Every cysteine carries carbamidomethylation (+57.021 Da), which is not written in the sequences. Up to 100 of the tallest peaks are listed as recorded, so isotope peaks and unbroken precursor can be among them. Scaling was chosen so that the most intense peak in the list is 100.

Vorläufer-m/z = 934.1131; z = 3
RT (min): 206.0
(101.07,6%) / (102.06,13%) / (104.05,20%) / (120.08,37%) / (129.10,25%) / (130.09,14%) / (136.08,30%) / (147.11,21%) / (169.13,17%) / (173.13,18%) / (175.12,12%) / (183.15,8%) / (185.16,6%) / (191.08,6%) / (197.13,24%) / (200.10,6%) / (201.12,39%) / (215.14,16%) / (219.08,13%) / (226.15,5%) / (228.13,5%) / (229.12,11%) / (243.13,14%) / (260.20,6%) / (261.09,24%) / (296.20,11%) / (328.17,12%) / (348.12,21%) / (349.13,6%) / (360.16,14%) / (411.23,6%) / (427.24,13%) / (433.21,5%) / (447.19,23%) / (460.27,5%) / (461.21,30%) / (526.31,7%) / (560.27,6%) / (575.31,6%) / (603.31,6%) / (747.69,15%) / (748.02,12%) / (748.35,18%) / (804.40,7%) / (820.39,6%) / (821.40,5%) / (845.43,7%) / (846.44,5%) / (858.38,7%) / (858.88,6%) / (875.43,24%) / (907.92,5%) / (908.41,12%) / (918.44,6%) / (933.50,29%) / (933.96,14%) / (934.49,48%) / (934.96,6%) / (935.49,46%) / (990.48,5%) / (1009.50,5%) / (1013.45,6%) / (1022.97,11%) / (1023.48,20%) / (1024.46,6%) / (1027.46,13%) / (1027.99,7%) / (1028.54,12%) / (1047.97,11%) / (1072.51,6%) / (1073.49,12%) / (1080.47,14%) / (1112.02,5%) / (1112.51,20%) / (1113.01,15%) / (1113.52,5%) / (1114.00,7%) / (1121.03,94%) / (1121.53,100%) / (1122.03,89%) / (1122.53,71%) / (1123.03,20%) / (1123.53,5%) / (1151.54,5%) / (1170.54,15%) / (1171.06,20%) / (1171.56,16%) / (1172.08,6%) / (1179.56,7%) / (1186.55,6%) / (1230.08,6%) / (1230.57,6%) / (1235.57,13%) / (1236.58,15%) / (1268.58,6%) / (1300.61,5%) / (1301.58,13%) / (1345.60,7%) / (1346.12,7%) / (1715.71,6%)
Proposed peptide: ISMEVPVMVVNGKDDMHDVEDELAK
Confidence in the match: very strong, 99%
Chemical formula: C118H194N30O42S3
Calculated mass: 2799.3129 Da
Precursor mass error: +1.6 ppm
Share of listed intensity explained: 52%
Bonds covered: 14 of 24
Organism: Homo sapiens
Order not fixed by the main ion series: I1-S2, M3-E4, M8-V9, N11-D14, M16-H17, D18-E20, L23-A24
Peaks accounted for: 102.06: immonium E, 104.05: immonium M, 129.10: y(1)-H2O, 130.09: y(1)-NH3, 147.11: y(1), 173.13: a(2), 201.12: b(2), 296.20: internal VPV, 328.17: internal PVM, 348.12: internal SME, 349.13: internal SME isotope, 360.16: internal MEV, 427.24: internal VPVM, 433.21: a(4), 447.19: internal SMEV, 460.27: y(4), 461.21: b(4), 526.31: internal PVMVV, 560.27: b(5), 575.31: y(5), 858.38: y(15)^2, 858.88: y(15)^2 isotope, 907.92: y(16)^2, 918.44: y(8), 1022.97: y(18)^2, 1023.48: y(18)^2 isotope, 1072.51: y(19)^2, 1112.02: y(20)-H2O^2, 1112.51: y(20)-NH3^2, 1113.01: y(20)-NH3^2 isotope, 1113.52: y(20)-NH3^2 2nd isotope, 1121.03: y(20)^2, 1121.53: y(20)^2 isotope, 1122.03: y(20)^2 2nd isotope, 1122.53: y(20)^2 3rd isotope, 1186.55: y(10), 1235.57: b(22)^2, 1300.61: y(23)^2, 1301.58: y(11)

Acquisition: The origin of the sample is Homo sapiens. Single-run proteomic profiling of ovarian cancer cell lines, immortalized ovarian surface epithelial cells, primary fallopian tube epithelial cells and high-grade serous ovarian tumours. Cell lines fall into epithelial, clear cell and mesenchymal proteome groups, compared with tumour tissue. The sample: material: cell line; strain: SKOV3IP1. These are HCD spectra.